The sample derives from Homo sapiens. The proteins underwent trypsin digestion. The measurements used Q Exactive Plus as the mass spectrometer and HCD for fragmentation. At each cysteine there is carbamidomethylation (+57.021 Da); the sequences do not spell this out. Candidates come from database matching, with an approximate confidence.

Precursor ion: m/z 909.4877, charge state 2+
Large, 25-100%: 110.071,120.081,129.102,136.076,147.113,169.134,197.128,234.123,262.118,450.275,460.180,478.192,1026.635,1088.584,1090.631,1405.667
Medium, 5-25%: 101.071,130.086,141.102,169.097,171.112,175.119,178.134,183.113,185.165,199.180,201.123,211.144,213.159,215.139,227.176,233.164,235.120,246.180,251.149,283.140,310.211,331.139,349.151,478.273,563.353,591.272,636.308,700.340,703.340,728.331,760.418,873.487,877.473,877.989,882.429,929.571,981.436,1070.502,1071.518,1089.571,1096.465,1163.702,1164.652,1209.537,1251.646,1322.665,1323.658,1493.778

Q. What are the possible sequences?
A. NFSEIHPGM[Oxidation]LLIGFVK (0.99)

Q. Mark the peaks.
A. y(1) = 147.11, y(2) = 246.18, y(4) = 450.28, y(5) = 563.35, y(10) = 1090.63, b(2) = 262.12, b(3) = 349.15, b(4) = 478.19, b(5) = 591.27, b(6) = 728.33, y(1)-H2O = 129.10, y(1)-NH3 = 130.09, y(10)-CH4SO = 1026.64, b(3)-H2O = 331.14, b(4)-H2O = 460.18, a(2) = 234.12, a(6) = 700.34, imm H = 110.07, imm F = 120.08

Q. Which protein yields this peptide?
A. Protein RRP5 homolog (PDCD11, Q14690), residues 722 to 737.

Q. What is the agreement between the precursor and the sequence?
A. The mass error is +3.4 ppm, as the calculated m/z is 909.4846.